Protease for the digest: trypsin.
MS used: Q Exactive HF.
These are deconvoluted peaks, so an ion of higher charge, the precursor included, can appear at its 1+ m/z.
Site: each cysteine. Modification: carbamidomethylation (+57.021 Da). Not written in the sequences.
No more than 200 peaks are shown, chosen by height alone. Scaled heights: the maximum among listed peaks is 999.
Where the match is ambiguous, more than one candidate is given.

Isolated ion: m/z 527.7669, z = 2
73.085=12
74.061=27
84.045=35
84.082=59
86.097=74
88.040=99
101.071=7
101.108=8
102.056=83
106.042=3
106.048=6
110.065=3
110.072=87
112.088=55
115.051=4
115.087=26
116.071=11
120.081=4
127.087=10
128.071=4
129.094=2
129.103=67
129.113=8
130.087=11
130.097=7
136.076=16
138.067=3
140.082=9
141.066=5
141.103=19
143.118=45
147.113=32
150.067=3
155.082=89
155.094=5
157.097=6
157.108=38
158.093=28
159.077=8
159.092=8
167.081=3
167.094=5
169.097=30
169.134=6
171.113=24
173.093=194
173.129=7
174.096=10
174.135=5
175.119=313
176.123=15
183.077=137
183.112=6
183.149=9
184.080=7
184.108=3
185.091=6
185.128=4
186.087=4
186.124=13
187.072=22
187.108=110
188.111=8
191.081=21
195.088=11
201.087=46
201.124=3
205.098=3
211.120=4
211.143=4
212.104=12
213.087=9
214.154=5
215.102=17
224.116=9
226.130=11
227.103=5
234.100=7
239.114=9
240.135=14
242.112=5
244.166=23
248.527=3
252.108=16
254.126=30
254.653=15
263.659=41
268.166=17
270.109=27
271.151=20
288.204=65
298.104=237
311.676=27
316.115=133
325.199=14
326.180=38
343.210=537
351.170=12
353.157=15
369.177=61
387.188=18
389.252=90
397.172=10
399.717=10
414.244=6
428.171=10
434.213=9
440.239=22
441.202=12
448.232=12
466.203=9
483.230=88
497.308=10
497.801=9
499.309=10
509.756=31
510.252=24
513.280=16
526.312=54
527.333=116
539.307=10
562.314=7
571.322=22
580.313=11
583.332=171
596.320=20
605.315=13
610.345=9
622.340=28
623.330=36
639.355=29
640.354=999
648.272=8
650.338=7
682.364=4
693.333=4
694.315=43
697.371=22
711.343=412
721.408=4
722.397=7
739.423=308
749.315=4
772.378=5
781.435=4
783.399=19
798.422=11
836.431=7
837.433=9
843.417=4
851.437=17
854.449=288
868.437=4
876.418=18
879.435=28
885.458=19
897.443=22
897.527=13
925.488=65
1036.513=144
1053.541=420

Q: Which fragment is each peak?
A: 175.119 y1+; 288.204 y2+; 389.252 y3+; 583.332 y5+; 640.354 y6+; 739.423 y7+; 854.449 y8+; 925.488 y9+; 201.087 b2+; 316.115 b3+; 157.108 y1-H2O+; 158.093 y1-NH3+; 622.340 y6-H2O+; 623.330 y6-NH3+; 311.676 y6-H2O++; 721.408 y7-H2O+; 722.397 y7-NH3+; 183.077 b2-H2O+; 298.104 b3-H2O+; 397.172 b4-H2O+; 648.272 b7-H2O+; 102.056 a1+; 173.093 a2+; 115.051 int GG; 129.103 int VG-CO; 157.097 int VG; 159.077 int AD-CO; 167.094 int GH-CO; 187.072 int AD; 187.108 int DV-CO; 195.088 int GH; 211.120 int HT-CO; 215.102 int DV; 239.114 int HT; 252.108 int GGH; 353.157 int GGHT; 74.061 immonium T; 84.045 immonium E-H2O; 86.097 immonium L/I; 88.040 immonium D; 110.072 immonium H; 112.088 immonium R-NH3; 129.113 immonium R; 174.096 a2+ M+1; 176.123 y1+ M+1; 184.080 b2-H2O+ M+1; 188.111 int DV-CO M+1

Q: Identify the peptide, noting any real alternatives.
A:
1. EADVGGHTLR: 99%

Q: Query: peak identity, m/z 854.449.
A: m/z 854.449 represents y8+, namely the last 8 residues (DVGGHTLR), charge 1+.

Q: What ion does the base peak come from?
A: What appears at m/z 640.354 is y6+, namely the last 6 residues (GGHTLR), charge 1+.

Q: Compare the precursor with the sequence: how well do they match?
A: With a calculated m/z of 527.7674, the error comes to -1.0 ppm.

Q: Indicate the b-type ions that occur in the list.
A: b2 and b3.